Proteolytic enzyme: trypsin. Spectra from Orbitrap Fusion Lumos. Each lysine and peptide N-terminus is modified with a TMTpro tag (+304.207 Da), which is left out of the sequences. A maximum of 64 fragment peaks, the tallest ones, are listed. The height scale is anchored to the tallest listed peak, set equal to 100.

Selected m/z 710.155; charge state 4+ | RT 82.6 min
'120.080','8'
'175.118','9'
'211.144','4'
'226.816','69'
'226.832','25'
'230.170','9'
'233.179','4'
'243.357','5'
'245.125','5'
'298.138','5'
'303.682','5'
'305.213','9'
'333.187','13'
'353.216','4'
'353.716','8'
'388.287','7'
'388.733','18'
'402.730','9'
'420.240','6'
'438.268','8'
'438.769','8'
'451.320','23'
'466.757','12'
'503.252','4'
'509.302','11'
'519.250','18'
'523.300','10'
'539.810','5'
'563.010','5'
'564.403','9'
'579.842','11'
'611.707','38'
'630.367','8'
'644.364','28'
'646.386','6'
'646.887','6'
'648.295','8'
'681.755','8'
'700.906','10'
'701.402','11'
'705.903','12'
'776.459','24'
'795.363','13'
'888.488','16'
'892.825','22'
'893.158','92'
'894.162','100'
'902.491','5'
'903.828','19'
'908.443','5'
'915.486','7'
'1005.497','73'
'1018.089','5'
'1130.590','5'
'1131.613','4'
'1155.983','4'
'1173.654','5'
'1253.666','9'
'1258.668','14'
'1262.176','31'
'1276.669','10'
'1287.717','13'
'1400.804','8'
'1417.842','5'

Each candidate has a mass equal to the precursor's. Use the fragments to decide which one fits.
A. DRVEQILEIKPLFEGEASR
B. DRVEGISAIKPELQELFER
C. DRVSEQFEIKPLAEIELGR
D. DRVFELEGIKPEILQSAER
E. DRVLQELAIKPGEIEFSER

DRVEQILEIKPLFEGEASR, choice A.

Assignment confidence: 99%
Assigned peaks: {"imm F": 120.080, "y1": 175.118, "y2-NH3": 245.125, "intact tag": 305.213, "y3": 333.187, "b4^2": 402.730, "b1": 420.240, "b5^2": 466.757, "y9^2": 503.252, "y5": 519.250, "b6^2": 523.300, "b7^2": 579.842, "b10^3": 611.707, "b8^2": 644.364, "y6": 648.295, "b12^3": 681.755, "b9^2": 700.906, "b9^2 13C": 701.402, "prec-NH3^4": 705.903, "y7": 795.363, "y8": 908.443, "b5-NH3": 915.486, "y9": 1005.497, "b8": 1287.717, "b9": 1400.804}